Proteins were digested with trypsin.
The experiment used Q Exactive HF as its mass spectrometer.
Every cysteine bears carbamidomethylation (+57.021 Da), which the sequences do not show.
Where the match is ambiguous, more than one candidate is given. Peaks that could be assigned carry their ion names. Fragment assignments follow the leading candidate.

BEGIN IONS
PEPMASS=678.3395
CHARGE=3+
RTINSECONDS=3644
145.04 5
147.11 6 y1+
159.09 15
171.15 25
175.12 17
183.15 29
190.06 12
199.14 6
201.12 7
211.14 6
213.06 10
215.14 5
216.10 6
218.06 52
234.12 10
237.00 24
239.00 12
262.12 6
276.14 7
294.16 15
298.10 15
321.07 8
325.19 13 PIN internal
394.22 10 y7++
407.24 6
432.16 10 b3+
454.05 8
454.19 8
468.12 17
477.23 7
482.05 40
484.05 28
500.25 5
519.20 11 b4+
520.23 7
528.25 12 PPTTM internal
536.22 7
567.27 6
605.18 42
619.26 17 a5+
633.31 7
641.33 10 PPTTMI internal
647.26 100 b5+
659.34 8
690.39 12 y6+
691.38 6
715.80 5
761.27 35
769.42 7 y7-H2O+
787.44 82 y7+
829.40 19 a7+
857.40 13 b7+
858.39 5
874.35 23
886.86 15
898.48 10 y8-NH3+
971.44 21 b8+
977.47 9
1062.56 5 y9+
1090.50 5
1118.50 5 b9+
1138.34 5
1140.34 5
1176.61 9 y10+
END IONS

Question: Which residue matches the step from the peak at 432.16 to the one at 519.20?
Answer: A difference of 87.04 is observed; it matches serine (S), residue mass 87.03.

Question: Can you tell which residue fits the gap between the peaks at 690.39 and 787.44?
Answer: Gap: 97.05 | Match: proline (P) | Residue mass: 97.05

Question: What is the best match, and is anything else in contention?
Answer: RCDSQPINFQPPTTMIK 0.99

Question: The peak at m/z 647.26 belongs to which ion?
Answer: The signal at m/z 647.26 is annotated b5+: the first 5 residues (RCDSQ), charge 1+.

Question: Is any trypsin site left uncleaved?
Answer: The sequence shows 1: after R1.

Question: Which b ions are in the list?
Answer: b3, b4, b5, b7, b8 and b9.

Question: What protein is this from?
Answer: VWFD domain-containing protein (DPMN_105036, A0A9D4H8U5), residues 1876 to 1892.